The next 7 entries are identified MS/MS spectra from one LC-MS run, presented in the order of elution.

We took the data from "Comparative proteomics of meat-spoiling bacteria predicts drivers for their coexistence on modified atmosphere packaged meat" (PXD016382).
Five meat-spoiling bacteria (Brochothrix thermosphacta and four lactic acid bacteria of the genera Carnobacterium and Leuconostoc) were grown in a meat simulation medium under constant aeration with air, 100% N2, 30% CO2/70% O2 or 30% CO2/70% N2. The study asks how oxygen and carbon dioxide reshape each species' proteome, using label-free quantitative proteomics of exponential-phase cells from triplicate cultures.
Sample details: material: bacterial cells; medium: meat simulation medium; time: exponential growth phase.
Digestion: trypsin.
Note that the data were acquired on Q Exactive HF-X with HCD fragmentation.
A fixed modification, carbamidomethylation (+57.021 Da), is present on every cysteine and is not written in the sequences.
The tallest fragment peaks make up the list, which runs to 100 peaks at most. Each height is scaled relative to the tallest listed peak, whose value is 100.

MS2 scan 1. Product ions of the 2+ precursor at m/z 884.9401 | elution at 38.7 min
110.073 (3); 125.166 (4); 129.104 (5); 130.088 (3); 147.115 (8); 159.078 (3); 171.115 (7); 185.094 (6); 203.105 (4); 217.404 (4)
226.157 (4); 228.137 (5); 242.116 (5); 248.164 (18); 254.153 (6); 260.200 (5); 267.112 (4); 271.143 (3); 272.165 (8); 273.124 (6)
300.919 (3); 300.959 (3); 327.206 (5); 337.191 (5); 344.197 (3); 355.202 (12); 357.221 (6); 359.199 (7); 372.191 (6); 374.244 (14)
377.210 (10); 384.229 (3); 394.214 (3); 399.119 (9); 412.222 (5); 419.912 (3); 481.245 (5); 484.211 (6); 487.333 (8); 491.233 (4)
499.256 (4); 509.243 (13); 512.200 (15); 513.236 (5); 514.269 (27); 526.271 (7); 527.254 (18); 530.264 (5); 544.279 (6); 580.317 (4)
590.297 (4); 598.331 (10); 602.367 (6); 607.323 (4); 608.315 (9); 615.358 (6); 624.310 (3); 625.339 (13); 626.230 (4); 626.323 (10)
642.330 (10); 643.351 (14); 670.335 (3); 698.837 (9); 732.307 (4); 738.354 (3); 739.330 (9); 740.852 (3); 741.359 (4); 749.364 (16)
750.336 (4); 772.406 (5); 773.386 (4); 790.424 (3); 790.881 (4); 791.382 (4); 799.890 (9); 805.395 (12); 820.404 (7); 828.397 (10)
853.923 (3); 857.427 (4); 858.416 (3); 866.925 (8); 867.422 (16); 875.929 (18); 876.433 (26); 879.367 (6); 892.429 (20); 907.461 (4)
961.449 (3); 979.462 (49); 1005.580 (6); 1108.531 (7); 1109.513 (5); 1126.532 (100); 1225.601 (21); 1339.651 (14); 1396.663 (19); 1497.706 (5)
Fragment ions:
147.115 y1
248.164 y2
377.210 y3
514.269 y4
642.330 y5
805.395 y6
892.429 y7
979.462 y8
1126.532 y9
1225.601 y10
1339.651 y11
1396.663 y12
698.837 y12++
1497.706 y13
749.364 y13++
799.890 y14++
828.397 y15++
171.115 b2
272.165 b3
544.279 b6
643.351 b7
790.424 b8
129.104 y1-H2O
130.088 y1-NH3
359.199 y3-H2O
961.449 y8-H2O
1108.531 y9-H2O
1109.513 y9-NH3
740.852 y13-NH3++
790.881 y14-H2O++
791.382 y14-NH3++
254.153 b3-H2O
355.202 b4-H2O
412.222 b5-H2O
526.271 b6-H2O
527.254 b6-NH3
625.339 b7-H2O
626.323 b7-NH3
772.406 b8-H2O
773.386 b8-NH3
615.358 a7
875.929 p-H2O++
876.433 p-NH3++
159.078 int. GT
185.094 int. TT-H2O
203.105 int. TT
267.112 int. HE
271.143 int. GNV
273.124 int. TGN
372.191 int. TGNV
110.073 Imm-H
741.359 y13-NH3++ 13C
Best hit: LGTTGNVFSSYQHETK
Match probability: 0.99

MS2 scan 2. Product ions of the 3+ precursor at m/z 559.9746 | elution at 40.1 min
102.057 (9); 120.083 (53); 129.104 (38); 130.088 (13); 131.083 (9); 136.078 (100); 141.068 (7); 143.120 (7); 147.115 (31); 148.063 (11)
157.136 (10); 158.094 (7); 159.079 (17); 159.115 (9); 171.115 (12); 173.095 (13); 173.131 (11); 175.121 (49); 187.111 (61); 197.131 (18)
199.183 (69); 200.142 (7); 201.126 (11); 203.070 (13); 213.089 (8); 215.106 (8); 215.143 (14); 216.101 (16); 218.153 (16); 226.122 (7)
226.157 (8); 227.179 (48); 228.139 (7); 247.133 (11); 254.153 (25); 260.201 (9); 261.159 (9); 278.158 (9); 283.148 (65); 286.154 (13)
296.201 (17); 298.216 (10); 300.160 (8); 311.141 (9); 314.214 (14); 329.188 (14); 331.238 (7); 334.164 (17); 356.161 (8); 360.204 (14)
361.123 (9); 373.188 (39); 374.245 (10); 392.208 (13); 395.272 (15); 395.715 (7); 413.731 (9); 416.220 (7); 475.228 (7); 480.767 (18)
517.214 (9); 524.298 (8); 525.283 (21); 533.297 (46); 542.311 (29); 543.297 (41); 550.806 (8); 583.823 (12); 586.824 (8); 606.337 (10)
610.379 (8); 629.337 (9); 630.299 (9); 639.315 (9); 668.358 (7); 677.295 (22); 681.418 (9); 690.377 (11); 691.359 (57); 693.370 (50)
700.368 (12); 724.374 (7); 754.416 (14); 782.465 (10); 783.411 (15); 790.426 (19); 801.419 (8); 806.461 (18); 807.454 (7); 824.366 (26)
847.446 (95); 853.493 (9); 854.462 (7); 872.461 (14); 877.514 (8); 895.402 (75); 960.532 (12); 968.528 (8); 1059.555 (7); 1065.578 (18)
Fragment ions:
147.115 y1
278.158 y2
606.337 y5
693.370 y6
806.461 y7
629.337 b6
700.368 b7
801.419 b8
872.461 b9
129.104 y1-H2O
130.088 y1-NH3
960.532 y9-H2O
480.767 y9-H2O++
120.083 b2-H2O++
783.411 b8-H2O
392.208 b8-H2O++
Best hit: KQVADSATAISTNIMK
Match probability: 0.90
Apparently also in the isolation window: YFSDTPDATAHVNLK, charge 3, m/z 560.28; its peaks: y2 260.201, b2 311.141, y3 374.245, y5 610.379, y6 681.418, y7 782.465, y9 968.528, y10 1065.578

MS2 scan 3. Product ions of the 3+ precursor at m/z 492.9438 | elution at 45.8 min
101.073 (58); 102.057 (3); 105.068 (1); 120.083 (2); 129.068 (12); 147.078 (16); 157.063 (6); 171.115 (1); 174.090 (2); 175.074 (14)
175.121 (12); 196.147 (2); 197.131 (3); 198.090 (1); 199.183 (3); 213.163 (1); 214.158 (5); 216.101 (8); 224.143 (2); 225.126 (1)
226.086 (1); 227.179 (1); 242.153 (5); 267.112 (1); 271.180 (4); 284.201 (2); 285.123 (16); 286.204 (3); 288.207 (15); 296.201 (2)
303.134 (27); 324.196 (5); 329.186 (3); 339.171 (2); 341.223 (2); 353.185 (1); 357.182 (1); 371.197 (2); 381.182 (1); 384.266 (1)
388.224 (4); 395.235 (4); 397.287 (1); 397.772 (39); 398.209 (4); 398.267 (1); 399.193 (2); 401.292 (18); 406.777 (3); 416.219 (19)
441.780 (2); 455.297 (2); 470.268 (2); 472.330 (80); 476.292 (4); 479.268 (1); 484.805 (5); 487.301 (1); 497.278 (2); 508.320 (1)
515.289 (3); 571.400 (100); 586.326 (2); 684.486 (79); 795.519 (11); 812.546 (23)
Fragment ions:
175.121 y1
288.207 y2
227.179 b2
271.180 y2-NH3
199.183 a2
120.083 Imm-F
Best hit: ILFSTNNYHVLR
Match probability: 0.90

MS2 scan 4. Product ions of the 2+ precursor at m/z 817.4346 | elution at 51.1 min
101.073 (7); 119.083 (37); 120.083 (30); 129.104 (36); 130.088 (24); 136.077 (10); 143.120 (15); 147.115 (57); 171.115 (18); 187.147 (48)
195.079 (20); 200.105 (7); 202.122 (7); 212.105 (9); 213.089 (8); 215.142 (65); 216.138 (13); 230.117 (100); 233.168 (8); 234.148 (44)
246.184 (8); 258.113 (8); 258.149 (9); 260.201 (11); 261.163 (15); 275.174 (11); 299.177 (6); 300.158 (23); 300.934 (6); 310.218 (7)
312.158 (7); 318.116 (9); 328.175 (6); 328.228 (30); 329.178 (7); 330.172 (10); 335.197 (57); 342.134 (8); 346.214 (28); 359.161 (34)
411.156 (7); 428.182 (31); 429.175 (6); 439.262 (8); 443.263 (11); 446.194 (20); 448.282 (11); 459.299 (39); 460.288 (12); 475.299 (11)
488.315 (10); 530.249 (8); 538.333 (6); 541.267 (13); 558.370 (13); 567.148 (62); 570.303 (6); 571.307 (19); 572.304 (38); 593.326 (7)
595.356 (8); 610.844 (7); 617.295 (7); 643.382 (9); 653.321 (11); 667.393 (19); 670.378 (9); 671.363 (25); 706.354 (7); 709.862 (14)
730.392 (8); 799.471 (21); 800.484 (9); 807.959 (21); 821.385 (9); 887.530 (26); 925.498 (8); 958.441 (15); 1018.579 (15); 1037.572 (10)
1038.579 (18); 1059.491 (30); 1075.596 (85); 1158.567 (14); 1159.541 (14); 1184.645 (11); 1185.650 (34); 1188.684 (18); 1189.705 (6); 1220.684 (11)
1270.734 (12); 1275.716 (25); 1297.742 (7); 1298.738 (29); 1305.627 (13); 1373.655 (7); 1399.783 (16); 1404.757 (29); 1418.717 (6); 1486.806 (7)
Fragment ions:
147.115 y1
275.174 y2
346.214 y3
459.299 y4
558.370 y5
887.530 y8
1018.579 y9
1075.596 y10
1188.684 y11
1275.716 y12
1404.757 y13
230.117 b2
359.161 b3
446.194 b4
129.104 y1-H2O
130.088 y1-NH3
258.149 y2-NH3
212.105 b2-H2O
213.089 b2-NH3
342.134 b3-NH3
428.182 b4-H2O
541.267 b5-H2O
202.122 a2
312.158 int. ESI-H2O
330.172 int. ESI
101.073 Imm-Q
Best hit: TQESIGMSELVLAQK
Match probability: 0.90
Apparently also in the isolation window: GLEIPREEIFITSK, charge 2, m/z 816.47; its peaks: b2 171.115, y2 234.148, b3 300.158, y3 335.197, y4 448.282, y5 595.356, b9 1037.572, b10 1184.645, b11 1297.742

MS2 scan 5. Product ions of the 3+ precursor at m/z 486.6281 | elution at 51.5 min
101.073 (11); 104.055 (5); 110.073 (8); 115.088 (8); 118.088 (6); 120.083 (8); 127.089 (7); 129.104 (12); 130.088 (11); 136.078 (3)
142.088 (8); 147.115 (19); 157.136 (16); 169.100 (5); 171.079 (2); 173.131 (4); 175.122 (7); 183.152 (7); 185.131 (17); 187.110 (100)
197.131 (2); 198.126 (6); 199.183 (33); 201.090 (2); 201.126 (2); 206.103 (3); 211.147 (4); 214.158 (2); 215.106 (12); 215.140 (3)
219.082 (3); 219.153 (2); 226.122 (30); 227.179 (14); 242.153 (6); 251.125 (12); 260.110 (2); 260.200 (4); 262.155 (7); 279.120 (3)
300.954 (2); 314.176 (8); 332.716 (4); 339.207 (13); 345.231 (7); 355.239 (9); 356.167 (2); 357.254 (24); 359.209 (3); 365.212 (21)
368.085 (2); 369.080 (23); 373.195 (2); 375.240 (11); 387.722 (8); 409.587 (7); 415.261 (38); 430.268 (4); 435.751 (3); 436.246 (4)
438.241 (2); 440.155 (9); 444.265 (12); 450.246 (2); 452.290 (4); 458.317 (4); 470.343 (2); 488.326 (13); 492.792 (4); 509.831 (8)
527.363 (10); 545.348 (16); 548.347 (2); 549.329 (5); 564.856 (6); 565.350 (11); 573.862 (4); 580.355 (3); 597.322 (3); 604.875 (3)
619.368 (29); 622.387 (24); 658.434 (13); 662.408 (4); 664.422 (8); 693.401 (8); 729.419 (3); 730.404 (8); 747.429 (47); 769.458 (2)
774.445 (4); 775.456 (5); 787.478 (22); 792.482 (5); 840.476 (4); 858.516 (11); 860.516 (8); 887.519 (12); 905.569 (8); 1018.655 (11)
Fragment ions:
147.115 y1
260.200 y2
357.254 y3
470.343 y4
527.363 y5
664.422 y6
332.716 y6++
792.482 y7
905.569 y8
1018.655 y9
509.831 y9++
573.862 y10++
622.387 y11++
415.261 y11+++
215.106 b2
129.104 y1-H2O
130.088 y1-NH3
775.456 y7-NH3
565.350 y10-NH3++
187.110 a2
339.207 int. PQL
355.239 int. QLI
452.290 int. PQLI
580.355 int. PQLIQ
101.073 Imm-Q
110.073 Imm-H
Best hit: DVPQLIQHGLPLK
Match probability: 0.99
Apparently also in the isolation window: LAELSLGLR, charge 2, m/z 486.31; its peaks: y1 175.122, b2 185.131, b3 314.176, y3 345.231, y4 458.317, y5 545.348, y6 658.434, y7 787.478, y8 858.516

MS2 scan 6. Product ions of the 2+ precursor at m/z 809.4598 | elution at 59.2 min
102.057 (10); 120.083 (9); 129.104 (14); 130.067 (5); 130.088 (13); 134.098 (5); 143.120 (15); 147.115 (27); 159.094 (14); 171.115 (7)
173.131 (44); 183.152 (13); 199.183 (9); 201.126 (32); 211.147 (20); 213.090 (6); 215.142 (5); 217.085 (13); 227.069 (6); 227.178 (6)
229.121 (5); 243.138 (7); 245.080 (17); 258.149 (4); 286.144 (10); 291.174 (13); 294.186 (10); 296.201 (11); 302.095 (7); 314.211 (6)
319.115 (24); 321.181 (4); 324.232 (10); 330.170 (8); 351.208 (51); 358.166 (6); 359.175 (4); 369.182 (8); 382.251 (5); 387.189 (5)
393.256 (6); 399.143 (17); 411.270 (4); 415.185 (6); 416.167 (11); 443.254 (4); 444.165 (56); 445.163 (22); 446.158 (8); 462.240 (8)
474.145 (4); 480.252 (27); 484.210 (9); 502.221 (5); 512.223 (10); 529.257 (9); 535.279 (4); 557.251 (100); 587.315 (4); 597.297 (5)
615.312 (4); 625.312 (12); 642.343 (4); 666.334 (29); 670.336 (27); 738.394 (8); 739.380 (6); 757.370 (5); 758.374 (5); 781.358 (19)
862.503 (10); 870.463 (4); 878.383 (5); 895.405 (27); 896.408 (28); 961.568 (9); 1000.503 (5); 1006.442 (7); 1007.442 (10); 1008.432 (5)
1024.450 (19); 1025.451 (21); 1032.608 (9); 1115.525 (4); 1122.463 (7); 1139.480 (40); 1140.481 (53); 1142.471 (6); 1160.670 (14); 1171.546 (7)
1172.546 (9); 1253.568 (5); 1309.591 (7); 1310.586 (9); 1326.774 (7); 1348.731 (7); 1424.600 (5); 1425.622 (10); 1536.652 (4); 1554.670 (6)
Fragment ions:
147.115 y1
321.181 y3
535.279 y5
862.503 y8
961.568 y9
1032.608 y10
1160.670 y12
1348.731 y14
130.088 y1-NH3
129.104 a2
Best hit: VGIGMGAAVTILDVSSK
Match probability: 0.90

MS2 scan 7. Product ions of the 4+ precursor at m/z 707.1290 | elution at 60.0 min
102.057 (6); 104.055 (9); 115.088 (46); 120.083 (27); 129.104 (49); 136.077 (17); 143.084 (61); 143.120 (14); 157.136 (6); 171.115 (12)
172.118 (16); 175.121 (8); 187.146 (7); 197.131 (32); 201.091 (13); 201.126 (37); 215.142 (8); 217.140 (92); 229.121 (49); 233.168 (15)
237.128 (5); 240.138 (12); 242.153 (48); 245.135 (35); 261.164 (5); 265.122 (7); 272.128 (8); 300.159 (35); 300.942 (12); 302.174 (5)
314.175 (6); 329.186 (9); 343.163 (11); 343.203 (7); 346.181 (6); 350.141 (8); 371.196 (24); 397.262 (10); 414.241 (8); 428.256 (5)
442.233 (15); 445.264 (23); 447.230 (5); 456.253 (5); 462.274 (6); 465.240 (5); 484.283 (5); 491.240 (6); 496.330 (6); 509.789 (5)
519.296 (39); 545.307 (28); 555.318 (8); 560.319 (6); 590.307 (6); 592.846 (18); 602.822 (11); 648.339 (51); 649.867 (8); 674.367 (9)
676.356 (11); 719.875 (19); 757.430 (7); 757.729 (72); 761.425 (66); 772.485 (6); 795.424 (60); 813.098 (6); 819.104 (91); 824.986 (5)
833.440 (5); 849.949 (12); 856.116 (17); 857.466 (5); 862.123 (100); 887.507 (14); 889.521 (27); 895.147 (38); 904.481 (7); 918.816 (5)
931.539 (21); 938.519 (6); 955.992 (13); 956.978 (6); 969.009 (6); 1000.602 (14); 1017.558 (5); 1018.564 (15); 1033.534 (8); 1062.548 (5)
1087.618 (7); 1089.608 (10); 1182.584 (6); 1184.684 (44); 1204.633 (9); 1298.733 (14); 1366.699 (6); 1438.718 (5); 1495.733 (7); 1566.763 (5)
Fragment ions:
175.121 y1
462.274 y4
519.296 y5
648.339 y6
761.425 y7
889.521 y8
445.264 y8++
1018.564 y9
509.789 y9++
1089.608 y10
545.307 y10++
1204.633 y11
602.822 y11++
676.356 y12++
719.875 y13++
849.949 y15++
955.992 y17++
1062.548 y19++
757.729 y20+++
795.424 y21+++
819.104 y22+++
862.123 y23+++
895.147 y24+++
918.816 y25+++
143.084 b2
242.153 b3
371.196 b4
442.233 b5
555.318 b6
115.088 a2
343.203 a4
414.241 a5
143.120 int. AV-CO
171.115 int. AV
201.091 int. EA
201.126 int. IS
229.121 int. VE
233.168 int. LF-CO
261.164 int. LF
300.159 int. AVE
314.175 int. EAL
329.186 int. AEK
350.141 int. SFD
428.256 int. KLEG
102.057 Imm-E
120.083 Imm-F
Best hit: AAVEALFGRPDFISFDAEKLEGSLSR
Match probability: 0.99